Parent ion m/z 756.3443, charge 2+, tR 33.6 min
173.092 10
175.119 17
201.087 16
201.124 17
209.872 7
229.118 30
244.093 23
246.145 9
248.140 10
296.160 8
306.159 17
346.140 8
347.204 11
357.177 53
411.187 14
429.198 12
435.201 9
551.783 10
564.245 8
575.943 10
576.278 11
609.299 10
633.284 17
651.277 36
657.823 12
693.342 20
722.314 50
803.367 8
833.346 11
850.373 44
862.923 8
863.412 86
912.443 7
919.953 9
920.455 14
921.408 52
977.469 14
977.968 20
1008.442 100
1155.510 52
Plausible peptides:
- LN[Deamidated]QFSAQASEEMR 98%
Mods: deamidation on N2; Theoretical neutral mass: 1510.6722 Da; Error: +1.2 ppm; Matched intensity: 61%; Bonds covered: 11 of 12; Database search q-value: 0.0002; Measured neutral mass: 1510.674 Da; Residues the ladder does not order: L1-N2
What each peak is:
mz,ion
175.12,y1
201.12,a2
229.12,b2
244.09,N[Deamidated]Q internal
306.16,y2
357.18,b3
435.20,y3
564.25,y4
633.28,y11-H2O++
651.28,y5
722.31,y6
833.35,y7-NH3
850.37,y7
921.41,y8
1008.44,y9
1155.51,y10

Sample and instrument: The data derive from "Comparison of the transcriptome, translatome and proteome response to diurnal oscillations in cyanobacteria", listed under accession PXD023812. The sample derives from Synechocystis sp. PCC 6803 substr. GT-I. Sample details: strain: PCC 6803 substrain GT-I; material: cells; medium: BG-11; setting: turbidostat photobioreactor, artificial day-night light regime, 7% CO2. Proteins were proteolysed with trypsin. Instrument: Q Exactive HF; fragmentation: HCD.